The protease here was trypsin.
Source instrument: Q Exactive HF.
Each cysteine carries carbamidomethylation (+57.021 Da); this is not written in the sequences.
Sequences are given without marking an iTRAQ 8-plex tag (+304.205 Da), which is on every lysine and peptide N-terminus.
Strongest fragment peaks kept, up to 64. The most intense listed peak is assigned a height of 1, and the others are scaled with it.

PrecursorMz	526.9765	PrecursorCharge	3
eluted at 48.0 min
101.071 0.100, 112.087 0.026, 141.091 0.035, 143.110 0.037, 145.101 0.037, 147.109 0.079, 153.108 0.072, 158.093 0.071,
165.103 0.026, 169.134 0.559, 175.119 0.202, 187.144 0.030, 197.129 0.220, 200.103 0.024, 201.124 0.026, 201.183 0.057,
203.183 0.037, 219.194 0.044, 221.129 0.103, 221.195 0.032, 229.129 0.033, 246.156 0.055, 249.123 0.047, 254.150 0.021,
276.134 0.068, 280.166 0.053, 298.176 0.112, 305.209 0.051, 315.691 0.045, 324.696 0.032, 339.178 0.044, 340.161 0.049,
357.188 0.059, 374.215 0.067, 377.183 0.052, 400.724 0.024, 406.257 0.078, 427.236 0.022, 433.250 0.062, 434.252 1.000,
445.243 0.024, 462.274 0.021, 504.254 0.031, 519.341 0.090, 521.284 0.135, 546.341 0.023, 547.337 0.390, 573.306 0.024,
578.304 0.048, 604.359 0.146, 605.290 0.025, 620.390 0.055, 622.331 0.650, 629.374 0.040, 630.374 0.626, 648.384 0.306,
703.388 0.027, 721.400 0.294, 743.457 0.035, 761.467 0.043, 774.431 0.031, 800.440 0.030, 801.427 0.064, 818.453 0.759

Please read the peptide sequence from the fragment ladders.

Neutral precursor mass: 1577.908 Da, from m/z 526.9765 at charge 3+.

y ladder from the C-terminus, baseline water + proton = 19.018:
y1 175.119: +156.101 = R
y2 246.156: +71.037 = A
y3 374.215: +128.059 = Q
y4 521.284: +147.069 = F
y5 622.331: +101.047 = T
y6 721.400: +99.069 = V
y7 818.453: +97.053 = P
Whole peptide (MH+) minus the last y ion: 760.46 = a gap (residues unknown)

b series, read from the N-terminus, beginning at a proton (1.007):
b1 434.252: +433.245 = E with the terminal +304.21
b2 547.337: +113.085 = L/I
b3 648.384: +101.047 = T
b4 761.467: +113.083 = L/I

EITIPVTFQAR matches; calculated mass 1577.908 Da. The mass differences alone cannot distinguish L from I.

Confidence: near certain, 99%
Peak annotations: immonium Q at 101.071, immonium R-NH3 at 112.087, y1-NH3 at 158.093, int PV-CO at 169.134, y1 at 175.119, int PV at 197.129, int QA at 200.103, int VT at 201.124, int TF-CO at 221.129, y2-NH3 at 229.129, y2 at 246.156, int TF at 249.123, int FQ at 276.134, int PVT-H2O at 280.166, int PVT at 298.176, y3-NH3 at 357.188, y3 at 374.215, int TFQ at 377.183, y7-H2O(2+) at 400.724, a1 at 406.257, b1 at 434.252, int PVTF at 445.243, y4-NH3 at 504.254, a2 at 519.341, y4 at 521.284, b2 at 547.337, int PVTFQ at 573.306, a3 at 620.390, y5 at 622.331, b3-H2O at 630.374, b3 at 648.384, y6-H2O at 703.388, y6 at 721.400, b4-H2O at 743.457, b4 at 761.467, y7-H2O at 800.440, y7-NH3 at 801.427, y7 at 818.453